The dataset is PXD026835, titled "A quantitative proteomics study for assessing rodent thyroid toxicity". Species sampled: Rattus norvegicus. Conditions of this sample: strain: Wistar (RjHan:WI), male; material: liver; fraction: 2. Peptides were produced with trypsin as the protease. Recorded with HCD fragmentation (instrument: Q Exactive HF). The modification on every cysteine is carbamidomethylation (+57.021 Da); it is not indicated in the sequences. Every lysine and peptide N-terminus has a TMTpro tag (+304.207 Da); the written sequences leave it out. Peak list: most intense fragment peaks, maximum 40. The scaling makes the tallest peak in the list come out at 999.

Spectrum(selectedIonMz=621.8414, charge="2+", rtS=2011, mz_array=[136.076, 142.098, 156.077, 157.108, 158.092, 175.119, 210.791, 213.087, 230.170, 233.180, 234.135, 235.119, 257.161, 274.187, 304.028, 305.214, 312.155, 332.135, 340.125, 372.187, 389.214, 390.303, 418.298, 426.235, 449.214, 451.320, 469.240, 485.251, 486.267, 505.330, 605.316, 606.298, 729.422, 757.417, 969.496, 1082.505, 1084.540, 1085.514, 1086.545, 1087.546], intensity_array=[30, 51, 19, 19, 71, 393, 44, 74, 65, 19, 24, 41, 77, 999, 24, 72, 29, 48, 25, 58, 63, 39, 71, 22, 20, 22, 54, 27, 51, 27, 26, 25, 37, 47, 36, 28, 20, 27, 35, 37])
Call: LSDHPDVR
Match confidence: firm, 99%
Modifications: only the fixed ones | Calculated monoisotopic mass: 1241.6689 Da | Intensity explained: 82% | Bond coverage: 6 of 7 | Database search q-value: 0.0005 | Observed mass: 1241.668 Da
Assigned peaks: 157.108 = y1-H2O; 158.092 = y1-NH3; 175.119 = y1; 213.087 = int PD; 235.119 = int HP; 257.161 = y2-NH3; 274.187 = y2; 305.214 = whole tag; 312.155 = int PDV; 340.125 = int SDH; 372.187 = y3-NH3; 389.214 = y3; 390.303 = a1; 418.298 = b1; 449.214 = int HPDV; 469.240 = y4-NH3; 485.251 = b6 2+; 486.267 = y4; 505.330 = b2; 605.316 = y5-H2O; 606.298 = y5-NH3; 729.422 = a4; 757.417 = b4; 969.496 = b6